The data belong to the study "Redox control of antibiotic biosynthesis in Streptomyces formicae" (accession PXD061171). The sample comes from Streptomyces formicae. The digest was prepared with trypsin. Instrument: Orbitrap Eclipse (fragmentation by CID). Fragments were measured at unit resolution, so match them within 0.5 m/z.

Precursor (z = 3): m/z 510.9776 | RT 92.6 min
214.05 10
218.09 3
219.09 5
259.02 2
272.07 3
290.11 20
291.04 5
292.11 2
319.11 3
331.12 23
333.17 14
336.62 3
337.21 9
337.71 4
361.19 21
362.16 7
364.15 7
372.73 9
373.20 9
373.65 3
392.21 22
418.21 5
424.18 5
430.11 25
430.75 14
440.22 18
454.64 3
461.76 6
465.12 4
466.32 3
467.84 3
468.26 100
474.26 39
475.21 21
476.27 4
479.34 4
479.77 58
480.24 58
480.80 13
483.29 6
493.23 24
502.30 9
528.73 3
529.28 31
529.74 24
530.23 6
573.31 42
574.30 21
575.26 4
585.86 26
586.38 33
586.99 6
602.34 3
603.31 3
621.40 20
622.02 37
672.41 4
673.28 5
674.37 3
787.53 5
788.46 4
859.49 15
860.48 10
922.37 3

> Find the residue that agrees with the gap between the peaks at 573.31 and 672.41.
They sit 99.10 apart, and that matches valine (V) (residue mass 99.07).

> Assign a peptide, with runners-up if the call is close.
  (tmtpro)-LLAAADVVIADR [99%]

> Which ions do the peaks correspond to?
b7++ 480.24, y5 573.31, y4 474.26, b8++ 529.28, b9++ 585.86, y3 361.19, b10++ 621.40, y2 290.11, b6 859.49, b6++ 430.75, b6 isotope 860.48, b5++ 372.73, y3 isotope 362.16, b1 418.21, y7 787.53, y6 672.41, b3 602.34, y6++ 336.62, y2-H2O 272.07

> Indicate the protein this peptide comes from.
Siroheme synthase (KY5_1339c, A0A291Q4C4), residues 192 to 203.

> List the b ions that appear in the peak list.
b1, b3, b5, b6, b7, b8, b9 and b10.

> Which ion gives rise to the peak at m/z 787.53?
The signal at m/z 787.53 is annotated y7: the last 7 residues (DVVIADR), charge 1+.